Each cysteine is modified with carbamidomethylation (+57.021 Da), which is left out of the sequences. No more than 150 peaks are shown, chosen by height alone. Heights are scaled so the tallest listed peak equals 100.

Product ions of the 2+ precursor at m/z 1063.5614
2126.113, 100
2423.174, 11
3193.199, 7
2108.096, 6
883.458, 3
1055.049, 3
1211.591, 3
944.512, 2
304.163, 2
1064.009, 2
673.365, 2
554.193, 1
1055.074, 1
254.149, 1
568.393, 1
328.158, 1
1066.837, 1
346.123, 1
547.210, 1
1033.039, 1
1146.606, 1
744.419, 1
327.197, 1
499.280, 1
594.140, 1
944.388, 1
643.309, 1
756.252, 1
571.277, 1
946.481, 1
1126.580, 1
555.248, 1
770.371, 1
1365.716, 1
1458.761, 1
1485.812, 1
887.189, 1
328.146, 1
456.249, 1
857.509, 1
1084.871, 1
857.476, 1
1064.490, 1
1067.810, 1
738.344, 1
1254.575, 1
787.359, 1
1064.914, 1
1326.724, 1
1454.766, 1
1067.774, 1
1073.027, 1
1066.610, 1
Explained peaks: 304.163: y2 | 327.197: a3 | 456.249: b4 | 571.277: b5 | 673.365: y5 | 770.371: b7 | 857.476: y7 | 883.458: b8 | 944.512: y8 | 1055.049: parent-NH3^2 | 1126.580: y10-H2O | 1365.716: b13-NH3 | 2126.113: parent
Best match: KPETDAQLVAESIAQQLER (60%)
Measured neutral mass: 2125.108 Da

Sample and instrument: Species of origin: Caulobacter vibrioides NA1000. Recorded for this sample: strain: NA1000; material: whole cells. Proteolysis: trypsin. Acquisition instrument: timsTOF Pro.